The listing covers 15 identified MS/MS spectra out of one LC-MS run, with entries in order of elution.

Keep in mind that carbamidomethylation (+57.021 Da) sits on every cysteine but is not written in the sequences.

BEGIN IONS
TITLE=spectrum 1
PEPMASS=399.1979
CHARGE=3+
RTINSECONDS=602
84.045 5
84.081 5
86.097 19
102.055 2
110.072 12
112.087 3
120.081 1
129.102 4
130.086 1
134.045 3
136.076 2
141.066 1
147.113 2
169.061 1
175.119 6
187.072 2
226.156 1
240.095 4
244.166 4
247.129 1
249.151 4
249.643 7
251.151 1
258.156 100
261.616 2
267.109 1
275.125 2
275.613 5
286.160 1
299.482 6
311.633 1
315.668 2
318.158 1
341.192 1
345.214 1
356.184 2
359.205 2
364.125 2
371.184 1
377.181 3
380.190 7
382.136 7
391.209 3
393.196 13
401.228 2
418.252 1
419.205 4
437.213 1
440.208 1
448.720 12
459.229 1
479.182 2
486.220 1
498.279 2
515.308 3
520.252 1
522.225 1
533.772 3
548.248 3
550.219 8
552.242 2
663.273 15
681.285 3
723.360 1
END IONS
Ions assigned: y4²⁺ at 258.156, imm. L/I at 86.097, b6-H2O at 663.273, parent-H2O³⁺ at 393.196, imm. H at 110.072, y7²⁺ at 448.720, int. HED at 382.136, y4-NH3²⁺ at 249.643, y6²⁺ at 380.190, y7³⁺ at 299.482, y1 at 175.119, imm. E-H2O at 84.045, b4-H2O at 419.205, y4-H2O²⁺ at 249.151, b6 at 681.285, y9²⁺ at 533.772, b5-H2O at 548.248, y4 at 515.308, imm. R-NH3 at 112.087, int. HED-H2O at 364.125, a1 at 102.055, y3-NH3 at 401.228, b2 at 187.072, y5²⁺ at 315.668, y9³⁺ at 356.184, y4-NH3 at 498.279, b4 at 437.213, int. HE at 267.109, y6-H2O²⁺ at 371.184, b2-H2O at 169.061, int. PSR at 341.192, y7-NH3²⁺ at 440.208, int. LH at 251.151, y3 at 418.252
Putative peptide: EGLHEDPSRR
Assignment confidence: 0.99
Alternatives: none in contention

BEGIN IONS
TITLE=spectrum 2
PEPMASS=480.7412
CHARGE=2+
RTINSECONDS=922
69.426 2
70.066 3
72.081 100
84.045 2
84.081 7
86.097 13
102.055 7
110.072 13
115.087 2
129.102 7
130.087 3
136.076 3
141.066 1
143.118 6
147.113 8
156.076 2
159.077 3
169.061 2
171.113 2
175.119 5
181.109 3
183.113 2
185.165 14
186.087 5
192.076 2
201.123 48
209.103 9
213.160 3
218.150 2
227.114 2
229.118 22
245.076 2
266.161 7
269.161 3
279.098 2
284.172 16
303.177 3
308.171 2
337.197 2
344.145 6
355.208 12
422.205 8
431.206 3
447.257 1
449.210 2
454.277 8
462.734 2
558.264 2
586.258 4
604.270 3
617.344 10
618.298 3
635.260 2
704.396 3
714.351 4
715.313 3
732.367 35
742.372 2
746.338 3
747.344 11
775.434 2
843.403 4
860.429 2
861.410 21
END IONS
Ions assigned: imm. V at 72.081, a2 at 201.123, y6 at 732.367, b2 at 229.118, y7 at 861.410, y2 at 284.172, imm. H at 110.072, y3 at 355.208, y5 at 617.344, int. AH at 209.103, y1 at 147.113, y7-H2O²⁺ at 422.205, y4 at 454.277, y1-H2O at 129.102, imm. E at 102.055, imm. K-NH3 at 84.081, y2-H2O at 266.161, b3 at 344.145, int. VA-CO at 143.118, y7-H2O at 843.403, y6-H2O at 714.351, y1-NH3 at 130.087, y7²⁺ at 431.206, imm. Y at 136.076, int. AH-CO at 181.109, imm. E-H2O at 84.045, int. ED at 245.076, int. VAH at 308.171, int. DY at 279.098, int. VA at 171.113, y3-H2O at 337.197
Putative peptide: VEDYVAHK
Assignment confidence: 0.99
Alternatives: none in contention

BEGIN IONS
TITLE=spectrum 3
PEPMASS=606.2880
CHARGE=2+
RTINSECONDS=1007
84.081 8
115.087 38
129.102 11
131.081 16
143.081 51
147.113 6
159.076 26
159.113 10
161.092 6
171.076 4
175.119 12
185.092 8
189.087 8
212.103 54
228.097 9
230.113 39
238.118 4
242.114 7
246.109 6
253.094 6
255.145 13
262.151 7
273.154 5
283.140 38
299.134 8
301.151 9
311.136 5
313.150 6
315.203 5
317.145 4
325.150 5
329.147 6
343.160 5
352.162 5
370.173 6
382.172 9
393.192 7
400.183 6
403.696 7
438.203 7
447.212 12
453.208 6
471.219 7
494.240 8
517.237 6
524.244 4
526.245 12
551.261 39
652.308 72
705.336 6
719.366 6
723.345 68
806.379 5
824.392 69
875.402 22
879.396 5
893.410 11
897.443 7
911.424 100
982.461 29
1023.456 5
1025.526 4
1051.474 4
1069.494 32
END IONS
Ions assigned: y9 at 911.424, y6 at 652.308, y8 at 824.392, y7 at 723.345, b3-H2O at 212.103, b2 at 143.081, b3 at 230.113, y5 at 551.261, b4-H2O at 283.140, a2 at 115.087, y11 at 1069.494, y10 at 982.461, int. AS at 159.076, int. AS-CO at 131.081, y1 at 175.119, y9-H2O²⁺ at 447.212, y11-H2O²⁺ at 526.245, y9-H2O at 893.410, int. SAS-H2O at 228.097, b4 at 301.151, int. ST at 189.087, y4 at 494.240, y2 at 262.151, y8-H2O²⁺ at 403.696, y3 at 393.192, b6-H2O at 471.219, b5-H2O at 370.173, int. ST-CO at 161.092, int. SAS at 246.109, y7-H2O at 705.336, y8-H2O at 806.379, a4 at 273.154, int. ST-H2O at 171.076, int. ASAS at 317.145, y11-H2O at 1051.474
Putative peptide: AASASTATGTMSR
Assignment confidence: 0.99
Alternatives: none in contention

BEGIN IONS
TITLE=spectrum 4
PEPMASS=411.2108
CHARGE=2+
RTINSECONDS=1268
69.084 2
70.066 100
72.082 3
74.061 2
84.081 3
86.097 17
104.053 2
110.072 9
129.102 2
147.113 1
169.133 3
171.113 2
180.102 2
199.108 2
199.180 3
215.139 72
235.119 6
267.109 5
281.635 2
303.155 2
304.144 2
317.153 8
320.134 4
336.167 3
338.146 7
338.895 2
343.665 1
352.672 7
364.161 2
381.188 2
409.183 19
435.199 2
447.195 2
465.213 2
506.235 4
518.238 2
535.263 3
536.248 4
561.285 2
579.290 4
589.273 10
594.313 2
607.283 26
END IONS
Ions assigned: imm. P at 70.066, y2 at 215.139, b6 at 607.283, int. HEAA at 409.183, b6-H2O at 589.273, imm. H at 110.072, int. HEA at 338.146, b7²⁺ at 352.672, int. PH at 235.119, int. HE at 267.109, b5 at 536.248, a6 at 579.290, int. HEA-H2O at 320.134, int. PHEAA at 506.235, imm. V at 72.082, b3 at 336.167, int. PHE at 364.161, a2 at 171.113, b4 at 465.213, b2 at 199.108, b5-H2O at 518.238, y6-H2O²⁺ at 303.155, b6²⁺ at 304.144, a1 at 74.061, b4-H2O at 447.195, int. PHEA at 435.199, b7-H2O²⁺ at 343.665
Putative peptide: TPHEAAPV
Assignment confidence: 0.98
Alternatives: none in contention

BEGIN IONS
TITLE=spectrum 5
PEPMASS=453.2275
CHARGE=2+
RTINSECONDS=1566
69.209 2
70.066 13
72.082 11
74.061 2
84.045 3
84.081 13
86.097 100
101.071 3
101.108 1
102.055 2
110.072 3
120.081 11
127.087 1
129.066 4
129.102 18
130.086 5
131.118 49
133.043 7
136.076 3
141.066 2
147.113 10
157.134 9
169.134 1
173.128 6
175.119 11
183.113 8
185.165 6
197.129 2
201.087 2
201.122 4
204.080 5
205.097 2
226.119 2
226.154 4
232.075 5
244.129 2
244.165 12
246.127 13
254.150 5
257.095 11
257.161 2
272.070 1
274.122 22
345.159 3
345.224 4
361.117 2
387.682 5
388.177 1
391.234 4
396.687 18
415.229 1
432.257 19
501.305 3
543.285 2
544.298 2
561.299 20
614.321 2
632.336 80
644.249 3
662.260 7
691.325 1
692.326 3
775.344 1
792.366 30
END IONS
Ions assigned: imm. L/I at 86.097, y6 at 632.336, y7 at 792.366, b2 at 274.122, y5 at 561.299, y4 at 432.257, y7²⁺ at 396.687, a2 at 246.127, y1 at 175.119, imm. C(cam) at 133.043, y7-H2O²⁺ at 387.682, int. CA-CO at 204.080, int. CA at 232.075, y3 at 345.224, imm. E-H2O at 84.045, b3 at 345.159, imm. E at 102.055, int. CAE at 361.117, y5-H2O at 543.285, int. AE at 201.087, y6-H2O at 614.321, y7-NH3 at 775.344, y4-NH3 at 415.229, y7-NH3²⁺ at 388.177
Putative peptide: LCAESGLR
Assignment confidence: 0.99
Alternatives: none in contention

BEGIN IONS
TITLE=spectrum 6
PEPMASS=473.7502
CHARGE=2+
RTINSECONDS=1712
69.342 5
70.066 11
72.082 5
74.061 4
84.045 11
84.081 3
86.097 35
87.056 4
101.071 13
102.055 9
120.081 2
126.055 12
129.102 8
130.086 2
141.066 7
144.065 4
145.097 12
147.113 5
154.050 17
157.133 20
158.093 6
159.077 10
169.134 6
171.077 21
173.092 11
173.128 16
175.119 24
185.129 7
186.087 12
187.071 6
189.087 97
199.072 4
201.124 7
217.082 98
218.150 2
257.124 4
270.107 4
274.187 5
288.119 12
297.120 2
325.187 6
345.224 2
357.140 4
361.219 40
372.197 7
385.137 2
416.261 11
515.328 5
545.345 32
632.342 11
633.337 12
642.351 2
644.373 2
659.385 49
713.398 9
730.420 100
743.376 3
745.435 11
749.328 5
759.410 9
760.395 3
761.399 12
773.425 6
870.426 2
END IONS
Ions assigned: y7 at 730.420, b2 at 217.082, a2 at 189.087, y6 at 659.385, y3 at 361.219, imm. L/I at 86.097, y5 at 545.345, y1 at 175.119, int. AL-CO at 157.133, int. LS-CO at 173.128, int. AN at 186.087, b3 at 288.119, imm. E-H2O at 84.045, y7-NH3 at 713.398, imm. E at 102.055, int. AL at 185.129, int. LS at 201.124, y1-NH3 at 158.093, imm. V at 72.082, y2 at 274.187, imm. N at 87.056, int. ANA at 257.124, b2-H2O at 199.072, b3-H2O at 270.107, b4-NH3 at 385.137, y6-NH3 at 642.351
Putative peptide: SEANALSVR
Assignment confidence: 0.99
Alternatives: none in contention

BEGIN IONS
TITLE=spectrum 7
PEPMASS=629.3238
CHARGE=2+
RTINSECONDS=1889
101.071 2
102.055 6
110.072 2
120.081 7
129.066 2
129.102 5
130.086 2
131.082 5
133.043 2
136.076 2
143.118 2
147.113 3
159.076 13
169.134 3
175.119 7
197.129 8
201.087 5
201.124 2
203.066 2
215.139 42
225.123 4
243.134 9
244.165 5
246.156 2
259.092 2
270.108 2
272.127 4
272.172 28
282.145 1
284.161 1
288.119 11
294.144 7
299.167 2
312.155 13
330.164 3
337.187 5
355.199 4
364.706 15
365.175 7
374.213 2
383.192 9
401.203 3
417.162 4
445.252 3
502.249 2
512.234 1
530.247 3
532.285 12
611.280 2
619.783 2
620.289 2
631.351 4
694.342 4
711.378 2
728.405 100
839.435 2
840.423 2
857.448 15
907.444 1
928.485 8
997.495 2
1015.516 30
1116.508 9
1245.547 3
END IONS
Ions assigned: y7 at 728.405, a2 at 215.139, y10 at 1015.516, y8 at 857.448, y7²⁺ at 364.706, b3-H2O at 312.155, int. SA at 159.076, y5 at 532.285, int. SAE at 288.119, b4-H2O at 383.192, b2 at 243.134, y9 at 928.485, int. PV at 197.129, y1 at 175.119, a1 at 102.055, int. AE at 201.087, int. SA-CO at 131.082, int. PVSA at 355.199, b2-H2O at 225.123, y6 at 631.351, y4 at 445.252, int. PV-CO at 169.134, b3 at 330.164, b5 at 530.247, b4 at 401.203, y7-NH3 at 711.378, y3 at 374.213, y2 at 246.156, imm. Q at 101.071, y8-H2O at 839.435, int. IS at 201.124, int. SAE-H2O at 270.108, a5 at 502.249, y8-NH3 at 840.423, b5-H2O at 512.234, int. PVS at 284.161
Putative peptide: EISAEPVSAQAR
Assignment confidence: 0.99
Alternatives: none in contention

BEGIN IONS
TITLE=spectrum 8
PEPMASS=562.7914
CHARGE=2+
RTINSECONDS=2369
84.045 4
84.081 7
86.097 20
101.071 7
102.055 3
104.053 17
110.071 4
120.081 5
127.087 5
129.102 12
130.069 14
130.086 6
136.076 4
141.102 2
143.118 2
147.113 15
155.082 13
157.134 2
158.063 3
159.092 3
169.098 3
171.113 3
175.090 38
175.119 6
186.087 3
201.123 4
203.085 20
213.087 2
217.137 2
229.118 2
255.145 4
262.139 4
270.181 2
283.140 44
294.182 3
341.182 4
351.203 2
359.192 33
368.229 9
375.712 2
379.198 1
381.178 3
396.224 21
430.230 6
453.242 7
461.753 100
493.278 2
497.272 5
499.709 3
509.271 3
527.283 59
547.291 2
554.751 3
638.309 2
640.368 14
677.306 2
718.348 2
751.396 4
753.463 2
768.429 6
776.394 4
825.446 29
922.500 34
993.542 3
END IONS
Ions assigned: y9²⁺ at 461.753, y5 at 527.283, int. PGQ at 283.140, a2 at 175.090, y9 at 922.500, y3 at 359.192, y8 at 825.446, int. PGQL at 396.224, imm. L/I at 86.097, b2 at 203.085, imm. M at 104.053, y1 at 147.113, y6 at 640.368, int. PG at 155.082, y1-H2O at 129.102, imm. K-NH3 at 84.081, imm. Q at 101.071, y9-NH3²⁺ at 453.242, y1-NH3 at 130.086, y4 at 430.230, y7 at 768.429, int. PG-CO at 127.087, y10²⁺ at 497.272, y2 at 262.139, y7-NH3 at 751.396, y3-H2O at 341.182, imm. Q-NH3 at 84.045, y10 at 993.542, int. AP at 169.098, y5-H2O at 509.271, int. PAPD at 381.178, int. GQ at 186.087, int. PD at 213.087, int. AP-CO at 141.102, y7-H2O²⁺ at 375.712, int. PGQLP at 493.278
Putative peptide: MAPGQLPAPDK
Assignment confidence: 0.99
Alternatives: none in contention

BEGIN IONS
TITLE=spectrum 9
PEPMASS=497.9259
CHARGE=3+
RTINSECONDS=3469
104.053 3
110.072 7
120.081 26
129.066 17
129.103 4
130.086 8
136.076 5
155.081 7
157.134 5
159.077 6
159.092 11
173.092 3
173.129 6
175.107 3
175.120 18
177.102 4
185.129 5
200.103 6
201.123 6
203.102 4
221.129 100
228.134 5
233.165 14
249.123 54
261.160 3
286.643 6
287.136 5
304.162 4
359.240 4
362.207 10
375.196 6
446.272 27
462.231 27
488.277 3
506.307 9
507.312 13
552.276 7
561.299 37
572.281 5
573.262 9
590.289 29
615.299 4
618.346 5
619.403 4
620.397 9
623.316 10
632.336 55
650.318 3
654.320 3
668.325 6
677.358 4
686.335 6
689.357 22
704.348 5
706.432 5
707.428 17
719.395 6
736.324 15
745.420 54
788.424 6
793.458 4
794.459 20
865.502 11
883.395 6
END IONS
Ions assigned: y5 at 590.289, y4 at 462.231, y6 at 689.357, y1 at 175.120, y5-NH3 at 573.262, b7-H2O at 686.335, y7 at 788.424, y5-H2O²⁺ at 286.643, y3 at 375.196, y5-H2O at 572.281, y2-NH3 at 287.136, b7 at 704.348, y2 at 304.162, b2 at 203.102, b6-H2O at 615.299, a2 at 175.107
Putative peptide: TTSLETAVVQSAER
Assignment confidence: 0.99
Alternatives: none in contention
Another precursor seems to contribute: GAASSIFLAR [z=2] - b2 at 129.066, b3 at 200.103, y3 at 359.240, y4 at 506.307, y7 at 793.458

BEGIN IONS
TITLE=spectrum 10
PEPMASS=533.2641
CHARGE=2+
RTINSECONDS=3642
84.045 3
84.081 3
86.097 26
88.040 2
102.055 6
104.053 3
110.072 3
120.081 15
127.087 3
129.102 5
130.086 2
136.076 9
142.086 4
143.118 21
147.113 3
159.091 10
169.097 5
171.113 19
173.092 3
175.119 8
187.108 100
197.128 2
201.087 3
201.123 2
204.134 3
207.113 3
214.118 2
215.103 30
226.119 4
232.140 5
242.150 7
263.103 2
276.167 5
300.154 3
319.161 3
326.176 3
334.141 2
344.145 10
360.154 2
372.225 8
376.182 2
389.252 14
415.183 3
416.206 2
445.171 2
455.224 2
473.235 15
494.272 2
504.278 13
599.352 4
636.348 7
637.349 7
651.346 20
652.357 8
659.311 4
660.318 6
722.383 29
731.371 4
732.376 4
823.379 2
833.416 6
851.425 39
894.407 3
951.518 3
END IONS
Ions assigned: a2 at 187.108, y7 at 851.425, b2 at 215.103, y6 at 722.383, imm. L/I at 86.097, y5 at 651.346, imm. F at 120.081, y3 at 389.252, y4 at 504.278, b3 at 344.145, y3-NH3 at 372.225, y1 at 175.119, imm. E at 102.055, y7-H2O at 833.416, y2 at 276.167, int. EA-CO at 173.092, imm. E-H2O at 84.045, y5²⁺ at 326.176, int. VEA at 300.154, int. EA at 201.087, b4 at 415.183, a1 at 88.040, int. FD at 263.103, int. AFD at 334.141
Putative peptide: DVEAFDLTR
Assignment confidence: 0.99
Alternatives: none in contention
Another precursor seems to contribute: GLAYWPGDGK [z=2] - y1 at 147.113, b2 at 171.113, y2 at 204.134, b3 at 242.150, y3 at 319.161, y4 at 376.182, y5 at 473.235, y6 at 659.311

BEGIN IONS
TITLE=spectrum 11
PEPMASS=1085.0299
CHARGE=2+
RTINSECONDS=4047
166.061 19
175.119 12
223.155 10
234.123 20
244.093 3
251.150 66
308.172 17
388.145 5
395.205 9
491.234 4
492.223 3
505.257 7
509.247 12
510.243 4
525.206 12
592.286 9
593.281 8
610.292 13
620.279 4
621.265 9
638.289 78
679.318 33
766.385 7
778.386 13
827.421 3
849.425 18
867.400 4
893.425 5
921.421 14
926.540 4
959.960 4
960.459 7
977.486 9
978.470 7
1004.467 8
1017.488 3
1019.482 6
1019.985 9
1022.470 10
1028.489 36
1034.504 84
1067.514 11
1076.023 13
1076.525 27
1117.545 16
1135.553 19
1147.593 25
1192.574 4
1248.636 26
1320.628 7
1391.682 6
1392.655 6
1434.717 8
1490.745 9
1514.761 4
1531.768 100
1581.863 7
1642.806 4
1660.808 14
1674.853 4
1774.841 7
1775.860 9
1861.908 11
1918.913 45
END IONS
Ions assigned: y14 at 1531.768, y10 at 1034.504, b6 at 638.289, b2 at 251.150, y18 at 1918.913, y19²⁺ at 1028.489, y6 at 679.318, parent-NH3²⁺ at 1076.525, y12 at 1248.636, y11 at 1147.593, b10 at 1135.553, y8 at 849.425, b3 at 308.172, b10-H2O at 1117.545, y15 at 1660.808, b8 at 921.421, parent-H2O²⁺ at 1076.023, y7 at 778.386, a6 at 610.292, y1 at 175.119, b5 at 509.247, a2 at 223.155, b9 at 1022.470, y19-H2O²⁺+i at 1019.985, y9 at 977.486, b4 at 395.205, b14 at 1490.745, b6-NH3 at 621.265, y5 at 592.286, b9-H2O at 1004.467, y13 at 1434.717, y9-NH3 at 960.459, y14²⁺ at 766.385, b12 at 1320.628, y4 at 505.257, y16 at 1774.841, b13 at 1391.682, y19-H2O²⁺ at 1019.482, a8 at 893.425, int. GSNE at 388.145, b6-H2O at 620.279, b11 at 1192.574, y15-H2O at 1642.806, y18²⁺ at 959.960, b5-H2O at 491.234, b5-NH3 at 492.223, int. NE at 244.093, y10-NH3 at 1017.488
Putative peptide: IHGSNEPWTIGQAVSSGCIR
Assignment confidence: 0.99
Alternatives: none in contention

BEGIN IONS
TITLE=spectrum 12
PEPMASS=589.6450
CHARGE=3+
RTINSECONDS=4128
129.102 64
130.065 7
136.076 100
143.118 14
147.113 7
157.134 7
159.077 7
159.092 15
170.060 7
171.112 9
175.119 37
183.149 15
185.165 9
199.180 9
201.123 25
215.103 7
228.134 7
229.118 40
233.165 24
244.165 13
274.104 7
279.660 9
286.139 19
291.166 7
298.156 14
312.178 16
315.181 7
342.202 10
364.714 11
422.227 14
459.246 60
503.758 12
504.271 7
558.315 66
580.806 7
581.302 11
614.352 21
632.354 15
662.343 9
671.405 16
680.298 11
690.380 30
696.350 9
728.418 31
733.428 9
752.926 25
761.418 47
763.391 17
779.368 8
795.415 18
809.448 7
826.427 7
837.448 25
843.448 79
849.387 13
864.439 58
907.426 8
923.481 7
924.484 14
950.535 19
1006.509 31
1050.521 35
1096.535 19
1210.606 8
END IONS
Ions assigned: imm. Y at 136.076, y7 at 843.448, y4 at 558.315, y3 at 459.246, b7 at 761.418, y1 at 175.119, y6 at 728.418, y8 at 1006.509, b6 at 614.352, b10 at 1096.535, int. DGI at 286.139, y2 at 312.178, y5 at 671.405, y7²⁺ at 422.227, b8 at 924.484, int. GI-CO at 143.118, y8²⁺ at 503.758, y6²⁺ at 364.714, a7 at 733.428, y4²⁺ at 279.660, int. GI at 171.112, y10 at 1210.606, y7-NH3 at 826.427, int. SEG at 274.104
Putative peptide: KLVSEGFYDGIVFHR
Assignment confidence: 0.99
Alternatives: none in contention

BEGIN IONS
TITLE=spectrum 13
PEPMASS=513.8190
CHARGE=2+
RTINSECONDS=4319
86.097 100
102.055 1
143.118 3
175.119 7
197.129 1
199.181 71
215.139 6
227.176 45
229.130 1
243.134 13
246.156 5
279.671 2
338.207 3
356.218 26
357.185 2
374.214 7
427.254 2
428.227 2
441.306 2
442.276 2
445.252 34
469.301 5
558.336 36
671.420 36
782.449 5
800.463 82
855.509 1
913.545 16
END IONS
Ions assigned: imm. L/I at 86.097, y7 at 800.463, a2 at 199.181, b2 at 227.176, y6 at 671.420, y5 at 558.336, y4 at 445.252, b3 at 356.218, y8 at 913.545, int. LE at 243.134, y3 at 374.214, y1 at 175.119, int. LE-CO at 215.139, b4 at 469.301, y2 at 246.156, y7-H2O at 782.449, b3-H2O at 338.207, y4-NH3 at 428.227, y5²⁺ at 279.671, a4 at 441.306, int. ELLA at 427.254, y3-NH3 at 357.185, imm. E at 102.055, y2-NH3 at 229.130
Putative peptide: ILELLAQAR
Assignment confidence: 0.99
Alternatives: none in contention

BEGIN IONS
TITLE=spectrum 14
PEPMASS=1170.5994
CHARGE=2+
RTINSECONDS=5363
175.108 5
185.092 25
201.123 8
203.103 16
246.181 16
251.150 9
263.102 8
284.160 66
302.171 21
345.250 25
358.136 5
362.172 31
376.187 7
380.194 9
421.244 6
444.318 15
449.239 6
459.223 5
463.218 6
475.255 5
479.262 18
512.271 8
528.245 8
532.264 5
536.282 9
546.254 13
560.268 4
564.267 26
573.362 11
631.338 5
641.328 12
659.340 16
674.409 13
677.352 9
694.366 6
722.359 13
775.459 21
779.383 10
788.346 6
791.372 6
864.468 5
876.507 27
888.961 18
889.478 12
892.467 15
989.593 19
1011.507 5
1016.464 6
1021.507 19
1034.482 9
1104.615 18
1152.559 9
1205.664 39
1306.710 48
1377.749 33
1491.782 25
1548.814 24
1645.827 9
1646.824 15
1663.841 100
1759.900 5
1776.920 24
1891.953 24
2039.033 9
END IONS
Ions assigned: y16 at 1663.841, b3-H2O at 284.160, y12 at 1306.710, y11 at 1205.664, y13 at 1377.749, int. VFD at 362.172, y8 at 876.507, b5 at 564.267, y3 at 345.250, y14 at 1491.782, b2-H2O at 185.092, y17 at 1776.920, y18 at 1891.953, y15 at 1548.814, y7 at 775.459, b3 at 302.171, y9 at 989.593, y10 at 1104.615, y17²⁺ at 888.961, y2 at 246.181, b6-H2O at 659.340, b2 at 203.103, y16-NH3 at 1646.824, y4 at 444.318, b5-H2O at 546.254, y6 at 674.409, y5 at 573.362, b6 at 677.352, y16-H2O at 1645.827, y19 at 2039.033, b10 at 1034.482, int. TV at 201.123, int. FD at 263.102, int. FDL at 376.187, b10-H2O at 1016.464, a4 at 421.244, int. TVFD at 463.218, b4 at 449.239, y19-NH3²⁺ at 1011.507, a2 at 175.108, int. DGNA at 358.136, int. VFDL at 475.255, y17-NH3 at 1759.900
Putative peptide: TTVFDLDGNATTDLTTTEVVVK
Assignment confidence: 0.90
Alternatives: none in contention

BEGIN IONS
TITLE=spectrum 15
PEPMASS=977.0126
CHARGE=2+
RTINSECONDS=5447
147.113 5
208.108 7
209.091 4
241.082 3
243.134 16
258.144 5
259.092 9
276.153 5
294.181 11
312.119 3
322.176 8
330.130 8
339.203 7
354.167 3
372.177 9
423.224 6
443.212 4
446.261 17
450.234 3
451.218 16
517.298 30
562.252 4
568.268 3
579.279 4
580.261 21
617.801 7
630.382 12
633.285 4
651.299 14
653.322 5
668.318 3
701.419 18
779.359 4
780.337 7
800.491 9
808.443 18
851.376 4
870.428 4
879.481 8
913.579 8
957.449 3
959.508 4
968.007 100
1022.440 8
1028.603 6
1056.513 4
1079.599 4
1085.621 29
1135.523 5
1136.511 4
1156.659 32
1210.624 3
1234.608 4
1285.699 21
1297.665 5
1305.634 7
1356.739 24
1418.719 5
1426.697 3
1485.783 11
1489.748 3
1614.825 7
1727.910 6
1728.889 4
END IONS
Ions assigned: parent-H2O²⁺ at 968.007, y12 at 1156.659, y5 at 517.298, y11 at 1085.621, y14 at 1356.739, b5-NH3 at 580.261, y13 at 1285.699, y7 at 701.419, y4 at 446.261, b4-NH3 at 451.218, int. IE at 243.134, b6-NH3 at 651.299, y6 at 630.382, y15 at 1485.783, y8 at 800.491, int. IEE at 372.177, int. EE at 259.092, int. EEA at 330.130, b3-NH3 at 322.176, y9 at 913.579, b10-H2O at 1022.440, b2-H2O at 208.108, b13-H2O at 1305.634, b7-NH3 at 780.337, y16 at 1614.825, b3 at 339.203, y17 at 1727.910, y10 at 1028.603, y2 at 276.153, b14-H2O at 1418.719, y2-H2O at 258.144, b11-H2O at 1135.523, y1 at 147.113, b8-NH3 at 851.376, b7-H2O at 779.359, b2-NH3 at 209.091, b11-NH3 at 1136.511, b5-H2O at 579.279, int. IEEA at 443.212, int. IEE-H2O at 354.167, b4-H2O at 450.234, b15-H2O at 1489.748, int. EEA-H2O at 312.119, int. EE-H2O at 241.082
Putative peptide: QPIEEAEAGDIVAIAGLEK
Assignment confidence: 0.99
Alternatives: none in contention

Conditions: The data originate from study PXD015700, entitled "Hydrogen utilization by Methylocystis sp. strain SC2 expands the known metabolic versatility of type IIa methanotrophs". Sample from Methylocystis hydrogenophila. Sample conditions: strain: SC2; material: cells. Peptides were generated by digestion with trypsin. Tandem mass spectra were obtained on Q Exactive.